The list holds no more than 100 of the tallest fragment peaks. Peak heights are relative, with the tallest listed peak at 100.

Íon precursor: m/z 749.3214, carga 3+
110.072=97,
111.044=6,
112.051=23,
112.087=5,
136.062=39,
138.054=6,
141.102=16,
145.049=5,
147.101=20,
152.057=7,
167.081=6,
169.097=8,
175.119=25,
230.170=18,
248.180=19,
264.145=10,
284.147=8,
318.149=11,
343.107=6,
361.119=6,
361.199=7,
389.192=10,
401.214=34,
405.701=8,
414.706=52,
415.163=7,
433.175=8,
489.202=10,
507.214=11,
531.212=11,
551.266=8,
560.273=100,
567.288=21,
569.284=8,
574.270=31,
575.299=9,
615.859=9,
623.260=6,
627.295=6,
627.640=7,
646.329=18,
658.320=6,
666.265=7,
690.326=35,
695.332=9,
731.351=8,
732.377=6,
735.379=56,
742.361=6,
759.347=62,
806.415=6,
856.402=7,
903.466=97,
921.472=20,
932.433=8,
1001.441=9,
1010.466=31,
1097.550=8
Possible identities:
1. [+229.1629]-GSNSDS[+79.9663]PPGHPAPAPS[+79.9663]PER 99%
Modified residues: a TMT 6/10/11-plex tag on the N-terminus, phosphorylation on S6 and phosphorylation on S16
Mass error: +0.8 ppm
Matched intensity: 57%
Backbone bonds with an ion: 5 of 18
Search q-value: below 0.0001
Species: Mus musculus
Observed mass: 2244.942 Da
Annotated peaks: 110.072 imm(H), 112.087 imm(R-17), 141.102 internal-PA-28, 169.097 internal-PA, 175.119 y1, 230.170 cleaved tag, 284.147 y5-98^2, 389.192 internal-PPGH, 401.214 y3, 567.288 y5-98, 574.270 b10-98^2, 575.299 b4, 623.260 b10^2, 646.329 y13-98^2, 658.320 b12-98^2, 690.326 b5, 735.379 y7-98, 742.361 b14-98^2, 759.347 b6-98, 806.415 y8-98, 856.402 b7-98, 903.466 y9-98, 1001.441 y9, 1010.466 b9-98, 1097.550 y11-98

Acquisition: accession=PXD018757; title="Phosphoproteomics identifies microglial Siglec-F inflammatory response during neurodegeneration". Sampled organism(s): Mus musculus. Sample details: method: TMT labelled, phosphopeptide enrichment, LC-MS/MS. Enzymatic digestion was performed using trypsin. Tandem mass spectra were obtained by HCD.